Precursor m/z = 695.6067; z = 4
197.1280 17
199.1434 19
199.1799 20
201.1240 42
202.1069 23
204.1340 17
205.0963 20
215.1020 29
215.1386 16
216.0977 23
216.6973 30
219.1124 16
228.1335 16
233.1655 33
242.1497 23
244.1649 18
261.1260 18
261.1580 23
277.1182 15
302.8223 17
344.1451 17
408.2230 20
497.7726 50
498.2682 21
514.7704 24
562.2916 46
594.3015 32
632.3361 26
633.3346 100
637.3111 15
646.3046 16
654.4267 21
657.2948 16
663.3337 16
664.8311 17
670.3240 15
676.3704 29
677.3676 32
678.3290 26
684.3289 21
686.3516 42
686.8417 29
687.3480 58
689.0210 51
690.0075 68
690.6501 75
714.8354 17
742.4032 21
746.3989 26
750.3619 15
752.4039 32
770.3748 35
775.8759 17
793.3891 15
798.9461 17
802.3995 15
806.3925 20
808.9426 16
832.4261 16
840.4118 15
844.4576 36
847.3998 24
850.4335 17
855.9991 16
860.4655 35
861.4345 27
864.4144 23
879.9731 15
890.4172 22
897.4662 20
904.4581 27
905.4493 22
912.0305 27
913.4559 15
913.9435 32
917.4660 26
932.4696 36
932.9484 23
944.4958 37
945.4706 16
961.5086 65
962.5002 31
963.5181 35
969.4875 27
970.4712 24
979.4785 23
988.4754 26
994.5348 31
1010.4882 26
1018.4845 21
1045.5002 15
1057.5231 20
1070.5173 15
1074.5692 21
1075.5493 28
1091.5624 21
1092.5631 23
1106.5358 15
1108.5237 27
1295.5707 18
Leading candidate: FAAEHTIFASNTSSLQITNIANATTR (90%)
PTMs: none | Elemental formula: C120H191N35O41 | Precursor mass error: +1.4 ppm | Explained intensity: 18% | Protein match: Hydroxyacyl-coenzyme A dehydrogenase, mitochondrial (Hadh, Q61425) | Location: 137-162
Ion assignments: b2 at 219.1124 | y5 at 562.2916 | y6 at 633.3346 | b6 at 657.2948 | b7 at 770.3748 | y8 at 860.4655 | b8 at 917.4660 | y9-NH3 at 944.4958 | y9 at 961.5086 | b9-H2O at 970.4712 | b9 at 988.4754 | b10-H2O at 1057.5231 | y10 at 1074.5692

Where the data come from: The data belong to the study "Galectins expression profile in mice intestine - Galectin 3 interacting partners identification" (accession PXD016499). Organism(s): Mus musculus. Sample conditions: strain: C57BL/6; material: jejunum enterocytes. Protease used: trypsin. Ions fragmented via HCD.